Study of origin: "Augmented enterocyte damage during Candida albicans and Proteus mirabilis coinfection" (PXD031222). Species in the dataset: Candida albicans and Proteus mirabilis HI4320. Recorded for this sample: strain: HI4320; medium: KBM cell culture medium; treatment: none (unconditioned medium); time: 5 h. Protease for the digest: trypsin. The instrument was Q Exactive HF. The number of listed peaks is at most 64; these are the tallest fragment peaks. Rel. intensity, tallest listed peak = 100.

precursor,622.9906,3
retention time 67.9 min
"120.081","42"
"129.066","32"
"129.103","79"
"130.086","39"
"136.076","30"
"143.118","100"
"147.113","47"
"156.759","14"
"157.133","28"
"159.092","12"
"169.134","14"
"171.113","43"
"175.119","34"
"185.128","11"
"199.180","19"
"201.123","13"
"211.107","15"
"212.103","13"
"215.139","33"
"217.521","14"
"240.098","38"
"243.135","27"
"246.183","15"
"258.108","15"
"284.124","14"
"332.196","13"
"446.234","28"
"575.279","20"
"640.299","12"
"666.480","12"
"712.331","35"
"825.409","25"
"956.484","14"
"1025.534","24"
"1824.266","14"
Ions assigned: y1 +K (147.11), y3 +AN (332.20), y4 +N (446.23), y5 +E (575.28), y6 +H (712.33), y7 +L (825.41), y9 +SI (1025.53), b2 +GL (171.11), y1-18 (129.10), y1-17 (130.09), a2 (143.12)
Rank 1: GLIEQSDVSILHENANK
Confidence: almost certain
Modifications: none; Molecular formula: C79H131N23O29; Monoisotopic mass: 1865.9483 Da; Backbone bonds with an ion: 8 of 16; Protein match: Anaerobic ribonucleoside-triphosphate reductase (nrdD, B4F2L8)